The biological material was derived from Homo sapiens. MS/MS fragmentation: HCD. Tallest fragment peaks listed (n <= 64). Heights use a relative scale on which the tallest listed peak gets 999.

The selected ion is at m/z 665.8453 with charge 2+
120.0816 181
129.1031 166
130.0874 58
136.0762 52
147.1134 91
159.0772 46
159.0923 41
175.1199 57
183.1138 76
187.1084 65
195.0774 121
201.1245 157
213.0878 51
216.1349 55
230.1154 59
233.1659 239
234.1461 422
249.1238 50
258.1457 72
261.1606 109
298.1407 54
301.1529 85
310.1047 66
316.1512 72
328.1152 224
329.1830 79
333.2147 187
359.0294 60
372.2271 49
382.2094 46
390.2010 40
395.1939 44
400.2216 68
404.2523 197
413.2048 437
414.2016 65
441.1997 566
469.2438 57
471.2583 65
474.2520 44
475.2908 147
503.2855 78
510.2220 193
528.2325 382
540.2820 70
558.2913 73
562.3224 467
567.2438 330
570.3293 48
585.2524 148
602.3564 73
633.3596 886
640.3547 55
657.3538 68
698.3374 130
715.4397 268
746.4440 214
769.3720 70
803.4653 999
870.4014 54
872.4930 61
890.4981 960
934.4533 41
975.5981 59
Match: (pyro)-QTDLSGLASAAVSK (almost certain, 99%)
Modifications: cyclisation to pyroglutamate on the N-terminus
Elemental formula: C56H95N15O22
Precursor error: -1.2 ppm
Backbone bonds with an ion: 12 of 13
Fragment matches: 803.47 = y9 | 890.50 = y10 | 633.36 = y7 | 441.20 = b4 | 562.32 = y6 | 413.20 = a4 | 234.15 = y2 | 528.23 = b5 | 567.24 = b6-H2O | 328.12 = b3 | 746.44 = y8 | 404.25 = y4 | 510.22 = b5-H2O | 333.21 = y3 | 129.10 = y1-H2O | 201.12 = int LS | 585.25 = b6 | 475.29 = y5 | 698.34 = b7 | 195.08 = b2-H2O | 147.11 = y1 | 301.15 = int ASAA | 329.18 = int SGLA | 183.11 = int LS-H2O | 258.15 = int LSG | 316.15 = int DLS | 769.37 = b8 | 310.10 = b3-H2O | 187.11 = int VS | 872.49 = y10-H2O | 230.12 = int ASA | 130.09 = y1-NH3 | 216.13 = y2-H2O | 298.14 = int DLS-H2O | 213.09 = b2 | 159.08 = int AS